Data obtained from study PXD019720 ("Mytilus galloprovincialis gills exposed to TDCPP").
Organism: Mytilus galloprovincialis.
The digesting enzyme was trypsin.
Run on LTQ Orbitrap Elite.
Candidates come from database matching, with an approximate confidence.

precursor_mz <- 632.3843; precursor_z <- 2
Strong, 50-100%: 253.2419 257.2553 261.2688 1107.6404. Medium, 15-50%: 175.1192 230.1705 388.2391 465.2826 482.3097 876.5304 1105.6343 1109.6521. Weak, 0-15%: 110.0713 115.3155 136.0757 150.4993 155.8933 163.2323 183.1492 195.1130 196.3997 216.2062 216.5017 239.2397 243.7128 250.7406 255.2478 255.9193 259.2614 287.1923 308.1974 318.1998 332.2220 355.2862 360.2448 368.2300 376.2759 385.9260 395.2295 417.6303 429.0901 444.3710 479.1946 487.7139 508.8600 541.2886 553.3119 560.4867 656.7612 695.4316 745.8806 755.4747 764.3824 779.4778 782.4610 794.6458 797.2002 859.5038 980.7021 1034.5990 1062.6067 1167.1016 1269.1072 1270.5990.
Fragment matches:
175.1192,y1
230.1705,cleaved tag
287.1923,b1
308.1974,PPI internal
360.2448,a2
368.2300,y3-NH3
388.2391,b2
395.2295,PPIS internal
465.2826,y4-NH3
482.3097,y4
695.4316,b5
779.4778,y7
782.4610,b6
859.5038,y8-NH3
876.5304,y8
Hits:
1. [TMT6plex]-GTPPISPPLR, 99%
Calculated mass: 1262.7550 Da
Mass error: -0.7 ppm
Matched intensity: 31%
Cleavages seen: 6 of 9
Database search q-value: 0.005
Stretches of unproven order: P4-I5, P7-L9